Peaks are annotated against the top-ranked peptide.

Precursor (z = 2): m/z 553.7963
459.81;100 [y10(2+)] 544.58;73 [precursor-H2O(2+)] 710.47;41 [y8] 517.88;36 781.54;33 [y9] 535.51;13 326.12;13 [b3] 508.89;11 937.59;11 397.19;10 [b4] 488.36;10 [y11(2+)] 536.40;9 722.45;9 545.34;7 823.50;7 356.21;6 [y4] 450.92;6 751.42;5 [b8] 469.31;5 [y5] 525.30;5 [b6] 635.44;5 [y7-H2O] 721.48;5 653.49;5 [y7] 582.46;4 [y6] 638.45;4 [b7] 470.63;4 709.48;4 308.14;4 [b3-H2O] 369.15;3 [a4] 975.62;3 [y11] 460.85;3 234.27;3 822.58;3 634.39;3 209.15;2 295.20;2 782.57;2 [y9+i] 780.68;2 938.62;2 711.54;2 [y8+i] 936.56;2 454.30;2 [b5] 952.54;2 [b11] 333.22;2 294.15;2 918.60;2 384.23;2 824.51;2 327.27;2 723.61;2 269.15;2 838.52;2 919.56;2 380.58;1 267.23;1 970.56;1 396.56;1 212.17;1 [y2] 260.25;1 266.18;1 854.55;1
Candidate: MGHAGAIISGGK[Label:13C(6)15N(2)]
Est. probability: 99%
Mass error: -1.2 ppm | Explained intensity: 67% | Taxon: Staphylococcus aureus

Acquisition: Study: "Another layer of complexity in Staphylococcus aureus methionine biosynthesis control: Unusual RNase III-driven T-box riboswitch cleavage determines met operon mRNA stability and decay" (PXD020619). Sample origin: Staphylococcus aureus subsp. aureus str. Newman. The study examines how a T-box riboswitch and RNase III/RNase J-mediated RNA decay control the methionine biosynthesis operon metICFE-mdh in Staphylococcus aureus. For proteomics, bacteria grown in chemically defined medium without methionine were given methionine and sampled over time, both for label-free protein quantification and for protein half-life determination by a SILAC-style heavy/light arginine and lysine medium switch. Experimental condition: strain: Newman; material: cells; medium: chemically defined medium without methionine; treatment: methionine addition after methionine deprivation; dose: 10 mM methionine. Digestion enzyme: trypsin. Fragment tolerance: 0.5 m/z.